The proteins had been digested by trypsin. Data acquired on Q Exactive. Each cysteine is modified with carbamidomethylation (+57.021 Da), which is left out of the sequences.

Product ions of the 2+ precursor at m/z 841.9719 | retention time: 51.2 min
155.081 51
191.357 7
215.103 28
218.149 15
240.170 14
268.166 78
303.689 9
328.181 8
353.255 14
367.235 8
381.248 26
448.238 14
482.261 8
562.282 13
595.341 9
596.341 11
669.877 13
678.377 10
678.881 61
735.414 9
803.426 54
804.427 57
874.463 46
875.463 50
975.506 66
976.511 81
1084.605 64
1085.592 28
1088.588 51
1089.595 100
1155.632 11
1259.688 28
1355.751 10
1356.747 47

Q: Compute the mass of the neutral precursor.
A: The expression (m/z − 1.00728) × 2 evaluates to 1681.929 Da.

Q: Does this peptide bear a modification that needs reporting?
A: None to report.

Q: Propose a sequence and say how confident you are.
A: VDLPGILTAGAINTEAK (prob. 99%)

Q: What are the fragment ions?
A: 976.511: y10 M+1, 268.166: internal-LPG, 975.506: y10, 803.426: y8, 1088.588: y11, 875.463: y9 M+1, 874.463: y9, 215.103: b2, 381.248: internal-LPGI, 218.149: y2, 448.238: y4, 562.282: y5, 1355.751: y14, 678.377: y14(2+), 595.341: b6, 482.261: b5, 328.181: b3

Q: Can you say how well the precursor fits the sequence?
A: +2.5 ppm, based on a calculated m/z of 841.9698.

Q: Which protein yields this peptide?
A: Secreted protein (RAM_03835, A0A9R0NRF1), residues 72 to 88.

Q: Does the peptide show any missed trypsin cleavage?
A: No, none.

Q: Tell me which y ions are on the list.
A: y2, y4, y5, y8, y9, y10, y11 and y14.